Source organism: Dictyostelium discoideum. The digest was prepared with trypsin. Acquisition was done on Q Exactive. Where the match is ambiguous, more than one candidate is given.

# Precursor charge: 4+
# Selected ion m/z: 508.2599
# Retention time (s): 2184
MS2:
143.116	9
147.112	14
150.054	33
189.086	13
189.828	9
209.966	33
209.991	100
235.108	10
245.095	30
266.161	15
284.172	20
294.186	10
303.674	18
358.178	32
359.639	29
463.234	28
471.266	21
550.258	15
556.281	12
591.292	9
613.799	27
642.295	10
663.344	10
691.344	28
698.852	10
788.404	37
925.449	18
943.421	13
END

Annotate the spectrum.
147.112 y1 +K | 284.172 y2 +H | 788.404 y7 | 925.449 y8 +H | 463.234 y8^2 | 556.281 y10^2 +SV | 613.799 y11^2 +D | 698.852 y13^2 +GL | 358.178 b3 +IPM(+15.99) | 471.266 b4 +I | 691.344 b6 +YG | 266.161 y2-18 | 245.095 internal PM(+15.99)

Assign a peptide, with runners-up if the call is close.
1) IPM(+15.99)IYGLDSVHGANYVHK: firm

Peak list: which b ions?
b3, b4 and b6.

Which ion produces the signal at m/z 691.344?
The peak at m/z 691.344 is assigned to b6, which represents the first 6 residues (IPMIYG), charge 1+.

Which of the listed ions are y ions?
y1, y2, y7, y8, y10, y11 and y13.